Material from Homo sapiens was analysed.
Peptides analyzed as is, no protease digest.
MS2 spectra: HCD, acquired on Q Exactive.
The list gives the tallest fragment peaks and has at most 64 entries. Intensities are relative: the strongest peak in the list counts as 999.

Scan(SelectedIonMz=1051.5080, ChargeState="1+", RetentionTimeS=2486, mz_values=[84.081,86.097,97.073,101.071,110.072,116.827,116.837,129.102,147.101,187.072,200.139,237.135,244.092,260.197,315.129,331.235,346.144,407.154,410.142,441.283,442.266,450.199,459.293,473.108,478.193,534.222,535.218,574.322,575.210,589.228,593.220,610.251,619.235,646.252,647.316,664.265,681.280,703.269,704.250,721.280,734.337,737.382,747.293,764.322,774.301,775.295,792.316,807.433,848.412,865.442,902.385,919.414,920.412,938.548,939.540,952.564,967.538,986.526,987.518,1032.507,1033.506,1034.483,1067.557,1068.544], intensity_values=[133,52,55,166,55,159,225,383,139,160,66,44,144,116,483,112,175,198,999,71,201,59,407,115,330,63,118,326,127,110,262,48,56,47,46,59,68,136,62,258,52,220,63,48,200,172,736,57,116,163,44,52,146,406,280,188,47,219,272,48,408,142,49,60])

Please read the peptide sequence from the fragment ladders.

Precursor neutral mass is 1050.501 Da (m/z 1051.5080, charge state 1+).

Beginning at water plus a proton (19.018), read the y ions from the C-terminus:
y2 260.197: +241.179 = maybe K + L/I; order not shown
y3 331.235: +71.038 = A
y4 459.293: +128.058 = Q
y5 574.322: +115.029 = D
y6 737.382: +163.060 = Y
y7 865.442: +128.060 = Q
MH+ minus the last y ion: 186.07 = maybe W, or A + D, or E + G; order not shown

b series, read from the N-terminus, starting from a proton (1.007):
b ion 187.072: +186.065 = maybe W, or A + D, or E + G; order not shown
b ion 315.129: +128.057 = Q
b ion 478.193: +163.064 = Y
b ion 593.220: +115.027 = D
b ion 721.280: +128.060 = Q
b ion 792.316: +71.036 = A
b ion 920.412: +128.096 = K
From the last b ion up to MH+ less water: 113.09 = L/I

Putting the steps together: [gap 186.065]QYDQAKL. This is not a full sequence. Mass does not tell L from I, so L stands for either.

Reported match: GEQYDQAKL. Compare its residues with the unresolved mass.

186.065 = GE (calculated 186.064)
Its calculated mass is 1050.498 Da, and the precursor gives 1050.501.

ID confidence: 99%
Fragment ions:
792.316 b7
315.129 b3
1033.506 prec-H2O
459.293 y4
478.193 b4
574.322 y5
593.220 b5
721.280 b6
737.382 y6
442.266 y4-NH3
774.301 b7-H2O
407.154 int. QYD
775.295 b7-NH3
101.071 imm(Q)
865.442 y7
187.072 b2
920.412 b8
244.092 int. DQ
1034.483 prec-NH3
703.269 b6-H2O
84.081 imm(K-NH3)
575.210 b5-H2O
535.218 int. QYDQ
848.412 y7-NH3
260.197 y2
331.235 y3
441.283 y4-H2O
200.139 int. AK
704.250 b6-NH3
450.199 a4
86.097 imm(L/I)
764.322 a7